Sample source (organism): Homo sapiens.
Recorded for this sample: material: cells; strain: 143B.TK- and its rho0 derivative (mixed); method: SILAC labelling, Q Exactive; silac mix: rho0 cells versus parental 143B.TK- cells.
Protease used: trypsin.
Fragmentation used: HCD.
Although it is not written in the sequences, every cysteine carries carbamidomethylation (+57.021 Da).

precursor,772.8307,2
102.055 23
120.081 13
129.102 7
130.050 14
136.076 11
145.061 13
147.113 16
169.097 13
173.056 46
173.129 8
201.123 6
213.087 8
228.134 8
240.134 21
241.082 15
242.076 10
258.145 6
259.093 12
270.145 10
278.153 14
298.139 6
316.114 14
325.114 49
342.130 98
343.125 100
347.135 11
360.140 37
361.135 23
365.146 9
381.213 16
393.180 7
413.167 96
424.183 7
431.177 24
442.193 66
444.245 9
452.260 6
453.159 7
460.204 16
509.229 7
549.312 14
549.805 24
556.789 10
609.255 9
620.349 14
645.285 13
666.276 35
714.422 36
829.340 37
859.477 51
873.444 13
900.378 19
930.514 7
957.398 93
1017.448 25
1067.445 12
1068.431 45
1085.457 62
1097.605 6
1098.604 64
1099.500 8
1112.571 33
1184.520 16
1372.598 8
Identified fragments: 343.13 b3-H2O; 957.40 y9; 442.19 b4-H2O; 1085.46 y10; 173.06 b1; 1068.43 y10-NH3; 829.34 y7; 666.28 y6; 361.14 b3; 102.06 imm(E); 900.38 y8; 1184.52 y11; 147.11 y1; 460.20 b4; 278.15 y2; 645.29 b6; 145.06 a1; 1067.45 y10-H2O; 136.08 imm(Y); 242.08 b2-H2O; 609.26 y5; 1372.60 y13; 173.13 internal TV-CO; 228.13 internal VQ; 129.10 y1-H2O; 393.18 y3; 201.12 internal TV
Best match: [Carbamyl]-ESTVQGAYGSEDMK
Est. probability: 99%
Molecular formula: C62H97N17O27S; Calculated mass: 1543.6461 Da; Share of listed intensity explained: 47%; Source protein: General transcription factor IIE subunit 1 (GTF2E1, P29083); Organism: Homo sapiens; Observed mass: 1543.647 Da; Stretches of unproven order: S2-T3, S10-E11